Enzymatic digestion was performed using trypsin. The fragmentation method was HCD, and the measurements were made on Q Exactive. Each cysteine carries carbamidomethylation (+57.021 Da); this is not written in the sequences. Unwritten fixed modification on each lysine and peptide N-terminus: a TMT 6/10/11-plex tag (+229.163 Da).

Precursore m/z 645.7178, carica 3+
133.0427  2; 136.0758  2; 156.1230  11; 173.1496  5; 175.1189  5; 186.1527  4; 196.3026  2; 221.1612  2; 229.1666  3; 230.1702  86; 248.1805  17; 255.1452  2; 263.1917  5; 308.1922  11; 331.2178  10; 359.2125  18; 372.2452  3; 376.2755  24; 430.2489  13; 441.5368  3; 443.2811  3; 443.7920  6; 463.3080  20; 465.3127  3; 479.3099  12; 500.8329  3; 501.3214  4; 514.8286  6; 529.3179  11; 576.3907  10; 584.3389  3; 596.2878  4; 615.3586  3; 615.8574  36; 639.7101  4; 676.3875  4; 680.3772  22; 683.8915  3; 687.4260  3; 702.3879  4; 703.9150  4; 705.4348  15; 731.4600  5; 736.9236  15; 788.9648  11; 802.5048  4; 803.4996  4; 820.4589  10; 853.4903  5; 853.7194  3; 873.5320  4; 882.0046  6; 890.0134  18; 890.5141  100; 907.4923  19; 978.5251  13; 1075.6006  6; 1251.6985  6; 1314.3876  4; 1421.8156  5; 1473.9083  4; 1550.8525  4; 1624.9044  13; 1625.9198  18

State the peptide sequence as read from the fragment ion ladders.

The precursor appears at m/z 645.7178 with charge 3+; its neutral mass is 1934.132 Da.

y-ion ladder, read starting at the C-terminus, from H2O plus a proton (19.018):
y1 376.2755: +357.2577 = K(+229.16)
y2 463.3080: +87.0325 = S
y3 576.3907: +113.0827 = L/I
y4 705.4348: +129.0441 = E
y5 820.4589: +115.0241 = D
y6 907.4923: +87.0334 = S
y7 978.5251: +71.0328 = A
Remainder from the last y ion to MH+: 956.61 = a gap, not read here

b-ion series, N-terminus onward, starting at 1.007 (a proton):
b1 359.2125: +358.2052 = E with the terminal +229.16
b2 430.2489: +71.0364 = A
b3 529.3179: +99.0690 = V

Joining the ladders at b 529.3179 and y 978.5251: 428.30 = a gap that could be A + K(+229.16)

That gives EAV[428.30]ASDELSK; these steps do not settle the rest. Each L may be isoleucine.

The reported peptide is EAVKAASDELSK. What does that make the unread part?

- K(tmt)A: calculated 428.295, observed 428.30
Peptide mass: 1934.129 Da (calculated).

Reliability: 0.99
Interpreted peaks: y1 376.2755 | y2 463.3080 | y3 576.3907 | y4 705.4348 | y5 820.4589 | y6 907.4923 | y7 978.5251 | y9^2 703.9150 | y11^2 788.9648 | b1 359.2125 | b2 430.2489 | b3 529.3179 | b4^2 443.7920 | b5^2 479.3099 | b6^2 514.8286 | b8^2 615.8574 | b9^2 680.3772 | b10^2 736.9236 | y4-18 687.4260 | a1 331.2178 | a3 501.3214 | prec-18^3 639.7101 | intact tag 230.1702